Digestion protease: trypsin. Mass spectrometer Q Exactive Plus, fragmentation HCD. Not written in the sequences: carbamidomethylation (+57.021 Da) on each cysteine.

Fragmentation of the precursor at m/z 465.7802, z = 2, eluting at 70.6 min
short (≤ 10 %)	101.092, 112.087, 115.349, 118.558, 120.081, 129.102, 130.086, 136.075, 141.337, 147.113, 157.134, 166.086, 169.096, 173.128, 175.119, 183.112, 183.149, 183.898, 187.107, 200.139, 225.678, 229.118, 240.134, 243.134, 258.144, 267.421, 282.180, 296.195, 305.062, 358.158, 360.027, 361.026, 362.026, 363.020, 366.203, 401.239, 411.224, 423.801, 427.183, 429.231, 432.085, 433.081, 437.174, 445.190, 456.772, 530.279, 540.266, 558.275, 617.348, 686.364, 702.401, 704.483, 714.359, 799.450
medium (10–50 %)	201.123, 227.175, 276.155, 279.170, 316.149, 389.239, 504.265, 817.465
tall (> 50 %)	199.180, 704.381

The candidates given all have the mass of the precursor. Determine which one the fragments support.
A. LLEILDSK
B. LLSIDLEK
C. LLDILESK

LLSIDLEK, option B. b and y ion matches: 4 for A, 8 for B and 4 for C.

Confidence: confident
Ions assigned: {"129.102": "y1-H2O", "130.086": "y1-NH3", "147.113": "y1", "173.128": "internal LS-CO", "183.112": "internal LS-H2O", "199.180": "a2", "201.123": "internal LS", "227.175": "b2", "229.118": "internal ID", "243.134": "internal LE", "258.144": "y2-H2O", "276.155": "y2", "296.195": "b3-H2O", "316.149": "internal SID", "358.158": "internal DLE", "389.239": "y3", "429.231": "internal LSID", "456.772": "precursor-H2O 2+", "504.265": "y4", "617.348": "y5", "686.364": "y6-H2O", "704.381": "y6", "799.450": "y7-H2O", "817.465": "y7"}